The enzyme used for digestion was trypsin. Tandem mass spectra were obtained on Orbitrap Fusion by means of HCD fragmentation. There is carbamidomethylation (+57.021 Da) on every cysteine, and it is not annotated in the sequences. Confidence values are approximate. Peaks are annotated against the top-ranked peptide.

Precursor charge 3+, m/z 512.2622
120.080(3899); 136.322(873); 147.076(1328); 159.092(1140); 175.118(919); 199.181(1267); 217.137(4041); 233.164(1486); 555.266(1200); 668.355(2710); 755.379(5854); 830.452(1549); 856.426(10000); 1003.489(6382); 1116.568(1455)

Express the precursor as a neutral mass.
1533.765 Da, obtained as 3 × (m/z − 1.00728).

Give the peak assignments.
y1 +R = 175.118, y4 +NHE = 555.266, y5 +L = 668.355, y6 +S = 755.379, y7 +T = 856.426, y8 +F = 1003.489, y9 +L = 1116.568, a2 = 147.076, imm(F) = 120.080

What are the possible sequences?
* SSMILFTSLNHER	secure

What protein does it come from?
Ataxin-10 (ATXN10, Q9UBB4), residues 177 to 189.

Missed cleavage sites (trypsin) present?
Count: 0.